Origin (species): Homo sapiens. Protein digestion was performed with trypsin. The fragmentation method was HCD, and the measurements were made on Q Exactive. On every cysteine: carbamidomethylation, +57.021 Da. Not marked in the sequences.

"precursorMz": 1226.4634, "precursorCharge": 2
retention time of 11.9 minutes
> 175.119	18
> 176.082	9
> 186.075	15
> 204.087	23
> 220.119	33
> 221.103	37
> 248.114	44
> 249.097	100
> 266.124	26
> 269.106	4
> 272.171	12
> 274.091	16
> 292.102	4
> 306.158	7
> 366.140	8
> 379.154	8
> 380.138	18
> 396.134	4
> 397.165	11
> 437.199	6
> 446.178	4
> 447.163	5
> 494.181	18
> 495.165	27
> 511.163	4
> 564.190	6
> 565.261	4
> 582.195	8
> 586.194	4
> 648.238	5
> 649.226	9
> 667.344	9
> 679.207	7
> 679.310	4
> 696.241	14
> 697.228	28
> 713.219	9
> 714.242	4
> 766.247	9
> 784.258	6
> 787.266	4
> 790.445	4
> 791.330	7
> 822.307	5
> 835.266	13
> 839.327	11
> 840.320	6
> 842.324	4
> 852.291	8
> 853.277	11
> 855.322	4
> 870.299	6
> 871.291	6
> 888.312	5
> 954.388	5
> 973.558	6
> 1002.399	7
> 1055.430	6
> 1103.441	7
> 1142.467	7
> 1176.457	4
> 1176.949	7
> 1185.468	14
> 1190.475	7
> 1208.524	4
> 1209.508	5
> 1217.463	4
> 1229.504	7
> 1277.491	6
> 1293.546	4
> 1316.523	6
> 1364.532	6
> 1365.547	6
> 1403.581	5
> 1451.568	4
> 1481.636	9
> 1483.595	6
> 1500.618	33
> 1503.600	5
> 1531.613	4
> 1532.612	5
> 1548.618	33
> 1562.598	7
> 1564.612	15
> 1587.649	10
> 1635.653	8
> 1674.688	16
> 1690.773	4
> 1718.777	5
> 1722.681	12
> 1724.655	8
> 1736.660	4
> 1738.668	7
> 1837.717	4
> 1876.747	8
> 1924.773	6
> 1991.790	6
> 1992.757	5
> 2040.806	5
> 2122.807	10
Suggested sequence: QHMDSDSSP[+15.9949]SSSSTYCNQMMR
Match confidence: firm
Other candidates: none
Mods: oxidation on P9 | Calculated mass: 2450.9195 Da | Precursor mass error: -3.0 ppm | Matched intensity: 43% | Cleavages seen: 15 of 20 | Protein: Ribonuclease pancreatic (RNASE1, P07998) | Location: 39-59 | Order not shown by the fragments: Q1-H2, D4-D6, C16-N17
Explained peaks: 175.119: y1, 248.114: b2-H2O, 249.097: b2-NH3, 266.124: b2, 269.106: internal HM, 306.158: y2, 379.154: b3-H2O, 380.138: b3-NH3, 397.165: b3, 437.199: y3, 494.181: b4-H2O, 495.165: b4-NH3, 565.261: y4, 582.195: b5-NH3, 696.241: b6-H2O, 697.228: b6-NH3, 714.242: b6, 784.258: b7-NH3, 822.307: y6-NH3, 839.327: y6, 870.299: b8-H2O, 871.291: b8-NH3, 888.312: b8, 1002.399: y7, 1103.441: y8, 1190.475: y9, 1217.463: precursor-H2O^2, 1277.491: y10, 1364.532: y11, 1365.547: y11 iso1, 1451.568: y12, 1564.612: y13, 1738.668: y15